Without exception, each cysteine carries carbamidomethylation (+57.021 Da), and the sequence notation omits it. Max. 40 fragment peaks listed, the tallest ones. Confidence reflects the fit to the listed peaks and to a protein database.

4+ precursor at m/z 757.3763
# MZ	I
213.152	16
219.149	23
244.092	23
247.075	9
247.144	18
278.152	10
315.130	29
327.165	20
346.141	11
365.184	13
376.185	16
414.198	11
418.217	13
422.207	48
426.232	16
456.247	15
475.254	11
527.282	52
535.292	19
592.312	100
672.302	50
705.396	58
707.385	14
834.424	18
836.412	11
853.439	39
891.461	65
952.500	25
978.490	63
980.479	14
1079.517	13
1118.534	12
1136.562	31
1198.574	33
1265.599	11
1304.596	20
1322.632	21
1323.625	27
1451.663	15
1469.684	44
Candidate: VINEAPTQVMDIFVFGEGTSGELGLGSMK
Reliability: very high, 99%
Molecular formula: C133H212N32O44S2 | Theoretical neutral mass: 3025.4777 Da | Precursor error: -0.5 ppm | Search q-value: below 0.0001 | Observed mass: 3025.476 Da | Order not fixed by the main ion series: V1-E4, P6-Q8, M10-D11, I12-V14, G18-T19, G21-E22, M28-K29
Peak labels: 219.149 (int(FV-28)); 244.092 (int(NE)); 247.075 (int(MD)); 247.144 (int(FV)); 278.152 (y2); 315.130 (int(NEA)); 327.165 (int(PTQ)); 346.141 (int(VMD)); 365.184 (y3); 376.185 (int(DIF)); 422.207 (y4); 426.232 (int(PTQV)); 456.247 (b4); 475.254 (int(DIFV)); 527.282 (b5); 535.292 (y5); 592.312 (y6); 672.302 (int(PTQVMD)); 705.396 (y7); 836.412 (b8-17); 853.439 (b8); 891.461 (y9); 952.500 (b9); 978.490 (y10); 1118.534 (y12-18); 1136.562 (y12); 1198.574 (b11); 1265.599 (y13); 1304.596 (y14-18); 1322.632 (y14); 1323.625 (y14 13C); 1451.663 (y15-18); 1469.684 (y15)

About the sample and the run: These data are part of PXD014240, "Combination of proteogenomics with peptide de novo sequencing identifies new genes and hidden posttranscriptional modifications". Organism: Sordaria macrospora. The sample: strain: R19027 (wild type); genotype: wild type; genome: PRJNA391581; material: mycelium; time: 7 days; medium: BMM liquid medium; method: trypsin digestion, pH 8. The proteins underwent trypsin digestion.